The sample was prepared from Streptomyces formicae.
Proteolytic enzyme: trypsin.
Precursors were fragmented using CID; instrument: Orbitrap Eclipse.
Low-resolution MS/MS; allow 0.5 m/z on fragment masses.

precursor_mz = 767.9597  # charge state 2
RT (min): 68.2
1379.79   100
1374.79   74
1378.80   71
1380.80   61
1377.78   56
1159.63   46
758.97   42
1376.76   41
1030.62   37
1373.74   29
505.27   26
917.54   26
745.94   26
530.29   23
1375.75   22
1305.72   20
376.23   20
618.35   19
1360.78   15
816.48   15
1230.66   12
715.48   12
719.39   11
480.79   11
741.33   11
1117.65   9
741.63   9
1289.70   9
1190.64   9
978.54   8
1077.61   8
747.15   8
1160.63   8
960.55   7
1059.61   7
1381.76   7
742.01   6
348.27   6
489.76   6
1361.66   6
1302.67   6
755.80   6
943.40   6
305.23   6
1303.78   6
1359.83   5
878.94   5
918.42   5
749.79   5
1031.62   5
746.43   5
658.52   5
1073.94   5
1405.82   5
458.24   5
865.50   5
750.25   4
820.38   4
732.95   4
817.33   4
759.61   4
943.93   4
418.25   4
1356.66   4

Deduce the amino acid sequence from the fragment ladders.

In neutral form, the 2+ precursor at m/z 767.9597 has a mass of 1533.905 Da.

y series, reading in from the C-terminus, initial value water plus a proton (19.018):
y? 458.24: +439.22 = a gap of unknown composition
y? 658.52: +200.28 = a mass that would fit A + E, or L/I + S, or T + V
y? 715.48: +56.96 = G
y? 816.48: +101.00 = T
y? 917.54: +101.06 = T
y? 1030.62: +113.08 = L/I
y? 1159.63: +129.01 = E
Step from the last y ion to MH+: 375.28 = A with the terminal +304.21

The b ladder begins at 1.007 (a proton) and is read from the N-terminus:
b1 376.23: +375.22 = A with the terminal +304.21
b2 505.27: +129.04 = E
b3 618.35: +113.08 = L/I
b4 719.39: +101.04 = T
b5 820.38: +100.99 = T
b7 978.54: +158.16 = a mass that would fit A + S, or G + T
b8 1077.61: +99.07 = V
b9 1190.64: +113.03 = L/I
b10 1289.70: +99.06 = V
b11 1360.78: +71.08 = A
The whole peptide (MH+ - H2O) lies 156.12 above the last b ion, matching R

Across the two ladders, b 978.54 to the complement of y 658.52: 101.14 = T

The assignment is (tmtpro)-AELTTGTVLVAR, and calculation gives its mass as 1533.905 Da. These steps cannot tell L from I.

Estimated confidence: very high, 99%
Ions assigned: 348.27: a1; 376.23: b1; 458.24: y4; 505.27: b2; 618.35: b3; 658.52: y6; 715.48: y7; 719.39: b4; 758.97: precursor-H2O++; 816.48: y8; 817.33: y8 iso1; 820.38: b5; 917.54: y9; 918.42: y9 iso1; 960.55: b7-H2O; 978.54: b7; 1030.62: y10; 1031.62: y10 iso1; 1059.61: b8-H2O; 1077.61: b8; 1159.63: y11; 1160.63: y11 iso1; 1190.64: b9; 1289.70: b10; 1360.78: b11; 1361.66: b11 iso1